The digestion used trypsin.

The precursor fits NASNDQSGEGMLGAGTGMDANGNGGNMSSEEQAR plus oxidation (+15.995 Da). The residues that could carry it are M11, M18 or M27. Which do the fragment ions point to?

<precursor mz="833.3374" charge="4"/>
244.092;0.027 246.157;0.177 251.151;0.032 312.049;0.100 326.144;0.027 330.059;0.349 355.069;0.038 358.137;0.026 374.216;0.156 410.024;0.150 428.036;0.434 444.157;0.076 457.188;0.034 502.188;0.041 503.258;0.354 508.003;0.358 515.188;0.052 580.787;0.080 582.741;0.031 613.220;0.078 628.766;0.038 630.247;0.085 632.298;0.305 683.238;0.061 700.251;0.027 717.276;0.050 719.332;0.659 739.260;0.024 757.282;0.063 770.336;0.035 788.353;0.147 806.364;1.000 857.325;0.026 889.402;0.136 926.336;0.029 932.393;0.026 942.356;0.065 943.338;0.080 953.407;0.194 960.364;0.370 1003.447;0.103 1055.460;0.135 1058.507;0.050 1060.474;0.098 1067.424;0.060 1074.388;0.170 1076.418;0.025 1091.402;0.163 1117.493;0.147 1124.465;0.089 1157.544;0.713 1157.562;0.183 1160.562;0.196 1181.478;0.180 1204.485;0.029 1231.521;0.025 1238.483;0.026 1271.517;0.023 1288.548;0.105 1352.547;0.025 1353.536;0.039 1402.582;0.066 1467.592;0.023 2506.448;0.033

The location is M27: NASNDQSGEGMLGAGTGMDANGNGGNM(+15.99)SSEEQAR. Putting the modification on M27 matches y8 at 953.407, y10 at 1124.465 and y11 at 1181.478; putting it on M18 does not. Checked against y8 at 953.407, b11 at 1091.402 and y11 at 1181.478: M27 fits, no fit for M11.

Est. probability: 0.99
Annotation: int. DQ = 244.092, y2 = 246.157, int. NDQ = 358.137, y3 = 374.216, b5 = 502.188, y4 = 503.258, b6-NH3 = 613.220, b6 = 630.247, y5 = 632.298, b7-NH3 = 700.251, b7 = 717.276, y6 = 719.332, b8-NH3 = 757.282, y7-H2O = 788.353, y7 = 806.364, y8-CH4SO = 889.402, b10-H2O = 942.356, b10-NH3 = 943.338, y8 = 953.407, b10 = 960.364, y9-CH4SO = 1003.447, b11-NH3 = 1074.388, b11 = 1091.402, y11-CH4SO = 1117.493, y10 = 1124.465, y11 = 1181.478, b12 = 1204.485, y12-CH4SO = 1231.521, y13-CH4SO = 1288.548, y13 = 1352.547